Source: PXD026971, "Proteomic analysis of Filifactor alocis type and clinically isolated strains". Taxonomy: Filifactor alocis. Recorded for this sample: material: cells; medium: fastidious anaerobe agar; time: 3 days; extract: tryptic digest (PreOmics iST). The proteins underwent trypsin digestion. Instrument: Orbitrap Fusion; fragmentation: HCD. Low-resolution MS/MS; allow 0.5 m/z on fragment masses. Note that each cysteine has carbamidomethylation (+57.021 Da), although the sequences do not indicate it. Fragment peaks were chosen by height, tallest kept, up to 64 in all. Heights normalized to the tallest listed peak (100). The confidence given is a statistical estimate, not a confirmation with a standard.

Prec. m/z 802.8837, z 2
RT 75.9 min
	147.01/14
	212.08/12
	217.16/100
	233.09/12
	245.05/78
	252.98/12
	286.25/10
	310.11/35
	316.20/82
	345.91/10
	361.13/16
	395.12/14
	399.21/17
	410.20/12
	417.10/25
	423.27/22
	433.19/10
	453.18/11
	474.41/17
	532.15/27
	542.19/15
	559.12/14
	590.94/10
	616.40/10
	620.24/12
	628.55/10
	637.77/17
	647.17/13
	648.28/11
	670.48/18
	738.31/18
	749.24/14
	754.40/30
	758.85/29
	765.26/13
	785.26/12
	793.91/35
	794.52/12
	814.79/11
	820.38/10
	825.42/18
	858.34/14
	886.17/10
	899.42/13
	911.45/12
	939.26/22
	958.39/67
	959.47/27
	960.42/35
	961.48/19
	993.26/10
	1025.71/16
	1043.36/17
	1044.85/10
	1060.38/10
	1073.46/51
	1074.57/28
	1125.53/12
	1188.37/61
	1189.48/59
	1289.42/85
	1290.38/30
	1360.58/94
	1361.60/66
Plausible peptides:
1. PFATDDGYTYLSVR | very high
Monoisotopic mass: 1603.7518 Da | Bond coverage: 8 of 13 | Species: Filifactor alocis | Order taken from the database: G7-Y8, T9-L11, S12-R14
Peak assignments: y3 (361.13), y6 (738.31), y8 (958.39), y9 (1073.46), y10 (1188.37), y11 (1289.42), y12 (1360.58), y13(2+) (754.40), b2 (245.05), b3 (316.20), b4 (417.10), b5 (532.15), b6 (647.17), y5-NH3 (620.24), b4-H2O (399.21), a2 (217.16), p-H2O(2+) (793.91), y8 iso1 (959.47), y9 iso1 (1074.57), y11 iso1 (1290.38), y12 iso1 (1361.60)